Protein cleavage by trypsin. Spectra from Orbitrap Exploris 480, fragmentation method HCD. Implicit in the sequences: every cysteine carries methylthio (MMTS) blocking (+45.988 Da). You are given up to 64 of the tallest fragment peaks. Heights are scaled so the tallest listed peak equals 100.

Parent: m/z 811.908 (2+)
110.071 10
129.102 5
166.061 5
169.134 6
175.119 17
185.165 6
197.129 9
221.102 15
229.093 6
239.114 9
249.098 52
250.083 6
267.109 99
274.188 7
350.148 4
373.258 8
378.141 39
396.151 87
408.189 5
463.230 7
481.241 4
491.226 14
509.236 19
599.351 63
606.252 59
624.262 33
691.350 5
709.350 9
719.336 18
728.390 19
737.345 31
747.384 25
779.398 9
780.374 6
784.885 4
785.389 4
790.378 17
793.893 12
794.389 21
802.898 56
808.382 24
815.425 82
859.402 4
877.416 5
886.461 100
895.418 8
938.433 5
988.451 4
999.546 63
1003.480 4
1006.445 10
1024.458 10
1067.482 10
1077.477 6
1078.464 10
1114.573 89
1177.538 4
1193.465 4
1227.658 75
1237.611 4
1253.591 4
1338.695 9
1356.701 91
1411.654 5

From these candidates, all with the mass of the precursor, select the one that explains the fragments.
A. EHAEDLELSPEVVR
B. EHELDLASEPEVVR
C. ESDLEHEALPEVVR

Answer B: EHELDLASEPEVVR. The number of matched b and y ions is 8 for A, 20 for B and 6 for C.

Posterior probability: 99%
Fragment matches: y8 (886.461), b2 (267.109), y12 (1356.701), y10 (1114.573), b3 (396.151), y7 (815.425), y11 (1227.658), y5 (599.351), y9 (999.546), b5-18 (606.252), precursor-18^2 (802.898), b2-18 (249.098), b3-18 (378.141), b5 (624.262), b6 (737.345), y13^2 (747.384), b7 (808.382), y6 (728.390), b4 (509.236), b6-18 (719.336), y1 (175.119), b7-18 (790.378), b4-18 (491.226), imm H (110.071), b9-18 (1006.445), b9 (1024.458), y12-18 (1338.695), a6 (709.350), a2 (239.114), y3 (373.258), b8 (895.418), y2 (274.188), a4 (481.241)